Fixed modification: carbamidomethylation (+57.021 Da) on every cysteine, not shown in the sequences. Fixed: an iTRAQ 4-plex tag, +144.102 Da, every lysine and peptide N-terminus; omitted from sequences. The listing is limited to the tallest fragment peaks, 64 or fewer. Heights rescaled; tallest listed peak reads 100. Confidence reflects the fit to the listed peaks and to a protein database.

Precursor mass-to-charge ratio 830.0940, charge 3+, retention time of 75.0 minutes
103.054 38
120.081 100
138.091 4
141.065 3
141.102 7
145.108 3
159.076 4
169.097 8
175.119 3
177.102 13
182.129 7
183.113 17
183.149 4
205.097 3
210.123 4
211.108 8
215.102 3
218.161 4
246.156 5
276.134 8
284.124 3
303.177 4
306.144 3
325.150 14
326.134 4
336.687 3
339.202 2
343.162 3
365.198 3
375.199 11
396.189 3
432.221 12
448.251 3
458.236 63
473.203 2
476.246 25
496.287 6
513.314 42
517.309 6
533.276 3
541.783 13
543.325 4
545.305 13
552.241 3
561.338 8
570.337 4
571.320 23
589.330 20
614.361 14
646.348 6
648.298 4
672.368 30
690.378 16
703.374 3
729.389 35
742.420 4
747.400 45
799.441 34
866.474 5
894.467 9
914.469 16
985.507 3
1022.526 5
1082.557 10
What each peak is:
ion	m/z
Imm-F	120.081
TG-H2O internal	141.065
PA-CO internal	141.102
intact tag	145.108
TG internal	159.076
PA internal	169.097
y1	175.119
GF-CO internal	177.102
GF internal	205.097
VD internal	215.102
a1	218.161
b1	246.156
FQ internal	276.134
PAN[Deamidated] internal	284.124
y2	303.177
TGF internal	306.144
PIQ internal	339.202
QVD internal	343.162
b2	375.199
GFQV internal	432.221
a3	448.251
b3-H2O	458.236
b3	476.246
y4-NH3	496.287
y4	513.314
y10^2+	541.783
a4	561.338
b4-H2O	571.320
b4	589.330
y5	614.361
b5-H2O	672.368
b5	690.378
b6-H2O	729.389
y6	742.420
b6	747.400
y7	799.441
a7	866.474
b7	894.467
y8	914.469
y9	985.507
b8	1022.526
y10	1082.557
Proposed peptides:
1. TETITGFQVDAVPAN[Deamidated]GQTPIQR, almost certain
Modifications: deamidation on N15 | Calculated monoisotopic mass: 2487.2727 Da | Error: -5.0 ppm | Share of listed intensity explained: 80% | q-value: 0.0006 | Taxon: Homo sapiens | Observed mass: 2487.260 Da | Order taken from the database: V9-V12, P19-I20

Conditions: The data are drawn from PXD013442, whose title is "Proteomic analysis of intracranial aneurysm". The sample comes from Homo sapiens. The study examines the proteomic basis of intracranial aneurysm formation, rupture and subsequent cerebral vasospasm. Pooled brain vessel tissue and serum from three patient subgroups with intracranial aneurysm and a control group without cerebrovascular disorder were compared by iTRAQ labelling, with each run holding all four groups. Conditions of this sample: material: brain vessel tissue; groups in itraq mix: control and three intracranial aneurysm subgroups (pooled). Proteolytic enzyme: trypsin. Instrument and fragmentation method: LTQ Orbitrap, HCD.